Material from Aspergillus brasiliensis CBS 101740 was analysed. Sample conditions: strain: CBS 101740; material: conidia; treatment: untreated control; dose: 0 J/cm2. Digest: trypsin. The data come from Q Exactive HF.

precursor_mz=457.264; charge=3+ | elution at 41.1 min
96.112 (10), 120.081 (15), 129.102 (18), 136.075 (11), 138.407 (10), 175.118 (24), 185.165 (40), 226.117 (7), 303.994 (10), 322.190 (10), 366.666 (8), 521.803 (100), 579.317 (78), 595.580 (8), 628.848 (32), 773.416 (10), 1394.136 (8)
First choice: IVDLRLEEVQR [confident]
PTMs: none | Matched intensity: 71% | Bonds covered: 5 of 10 | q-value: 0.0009 | Source protein: Clp R domain-containing protein (ASPBRDRAFT_442369, A0A1L9URA5) | Neutral mass: 1368.770 Da | Stretches of unproven order: L4-R5, L6-Q10
Peak identities:
96.112 10 none
120.081 15 none
129.102 18 none
136.075 11 none
138.407 10 none
175.118 24 y1
185.165 40 a2
226.117 7 none
303.994 10 none
322.190 10 none
366.666 8 none
521.803 100 y8^2
579.317 78 y9^2
595.580 8 none
628.848 32 y10^2
773.416 10 y6
1394.136 8 none